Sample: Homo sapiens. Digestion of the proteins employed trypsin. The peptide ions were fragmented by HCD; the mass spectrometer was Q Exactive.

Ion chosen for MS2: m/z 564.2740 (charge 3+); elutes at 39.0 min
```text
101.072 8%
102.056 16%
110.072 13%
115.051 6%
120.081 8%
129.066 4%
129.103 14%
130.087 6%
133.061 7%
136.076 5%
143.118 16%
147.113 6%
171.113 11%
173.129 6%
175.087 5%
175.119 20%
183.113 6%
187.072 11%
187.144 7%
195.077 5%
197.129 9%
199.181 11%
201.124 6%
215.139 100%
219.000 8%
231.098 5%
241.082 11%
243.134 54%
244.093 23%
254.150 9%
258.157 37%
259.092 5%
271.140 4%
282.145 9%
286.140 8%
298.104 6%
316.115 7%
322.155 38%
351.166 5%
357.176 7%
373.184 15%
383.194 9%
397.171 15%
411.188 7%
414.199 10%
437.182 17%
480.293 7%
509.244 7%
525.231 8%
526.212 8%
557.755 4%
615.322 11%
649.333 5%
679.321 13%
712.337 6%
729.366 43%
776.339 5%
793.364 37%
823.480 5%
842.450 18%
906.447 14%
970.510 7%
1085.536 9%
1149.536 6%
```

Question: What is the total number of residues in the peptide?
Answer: The peptide has 13 residues.

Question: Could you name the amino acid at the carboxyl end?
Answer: Arginine (R)

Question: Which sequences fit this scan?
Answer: IEEGLDQINK[+114.0429]DM[+15.9949]R
Posterior probability: 0.99

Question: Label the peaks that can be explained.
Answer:
- 215.14: a_2
- 243.13: b_2
- 729.37: y_5-CH4SO
- 322.16: y_2
- 258.16: y_2-CH4SO
- 793.36: y_5
- 175.12: y_1
- 842.45: y_6-CH4SO
- 437.18: y_3
- 102.06: immonium E
- 373.18: y_3-CH4SO
- 906.45: y_6
- 679.32: y_4
- 615.32: y_4-CH4SO
- 414.20: internal GLDQ
- 1085.54: y_8-CH4SO
- 101.07: immonium Q
- 286.14: internal GLD
- 316.12: internal EEG
- 970.51: y_7-CH4SO
- 357.18: internal LDQ
- 509.24: y_7-NH3++
- 411.19: b_4-H2O
- 298.10: internal EEG-H2O
- 1149.54: y_8
- 776.34: y_5-NH3

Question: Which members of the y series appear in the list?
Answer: y1, y2, y3, y4, y5, y6 and y8.